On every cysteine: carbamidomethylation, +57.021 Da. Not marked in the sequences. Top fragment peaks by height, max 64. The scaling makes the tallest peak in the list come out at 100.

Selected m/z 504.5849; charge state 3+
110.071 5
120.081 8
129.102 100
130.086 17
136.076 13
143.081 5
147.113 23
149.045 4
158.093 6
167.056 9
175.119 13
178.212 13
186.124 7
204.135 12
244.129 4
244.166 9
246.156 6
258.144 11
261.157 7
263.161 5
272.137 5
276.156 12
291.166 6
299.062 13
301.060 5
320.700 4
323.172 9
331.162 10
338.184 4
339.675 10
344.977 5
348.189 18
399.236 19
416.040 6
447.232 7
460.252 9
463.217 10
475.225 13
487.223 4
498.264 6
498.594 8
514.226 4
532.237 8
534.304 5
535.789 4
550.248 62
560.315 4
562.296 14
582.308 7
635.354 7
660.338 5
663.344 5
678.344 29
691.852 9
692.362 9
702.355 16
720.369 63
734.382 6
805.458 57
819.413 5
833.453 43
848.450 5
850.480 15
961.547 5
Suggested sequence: TRIYGTLW(ox)N(deam)NEK
Conf.: 45%
Other possibilities: TRIYGTLW(ox)NN(deam)EK 35%; TRIYGTLW(ox)NNEK isolated at M+1 10%
Measured neutral mass: 1510.733 Da
Fragment annotation (first sequence):
147.113: y1
276.156: y2
186.124: b3^2
534.304: b4
805.458: b7
129.102: y1-H2O
130.086: y1-NH3
258.144: y2-H2O
487.223: y4-H2O
136.076: Imm-Y

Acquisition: In terms of species, the sample is from Borreliella burgdorferi. Recorded for this sample: run type: fraction series; strain: B31-5A4; extract: total proteome, high pH reversed-phase fractionation; fraction: fraction 3.